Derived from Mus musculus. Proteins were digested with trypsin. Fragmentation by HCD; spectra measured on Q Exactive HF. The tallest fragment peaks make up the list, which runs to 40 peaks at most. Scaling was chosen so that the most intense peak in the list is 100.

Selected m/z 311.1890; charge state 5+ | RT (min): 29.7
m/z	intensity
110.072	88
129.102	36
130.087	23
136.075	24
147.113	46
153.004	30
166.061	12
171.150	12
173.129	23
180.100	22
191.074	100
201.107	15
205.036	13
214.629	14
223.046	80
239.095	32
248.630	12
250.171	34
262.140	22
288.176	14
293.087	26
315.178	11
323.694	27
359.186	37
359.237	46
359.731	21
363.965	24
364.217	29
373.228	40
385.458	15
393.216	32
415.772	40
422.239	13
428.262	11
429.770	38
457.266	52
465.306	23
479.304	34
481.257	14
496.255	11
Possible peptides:
#1 VYRRAVLVVHPDK (prob. 0.99)
Mods: none | Molecular formula: C71H118N22O17 | Calculated mass: 1550.9045 Da | Backbone bonds with an ion: 9 of 12
Fragment ions: 110.072 = imm H | 147.113 = y1 | 373.228 = b6++ | 429.770 = b7++ | 129.102 = y1-H2O | 479.304 = b8++ | 323.694 = b5++ | 136.075 = imm Y | 130.087 = y1-NH3 | 262.140 = y2 | 180.100 = y3++ | 288.176 = b4++ | 248.630 = y4++ | 315.178 = b5-NH3++ | 496.255 = y4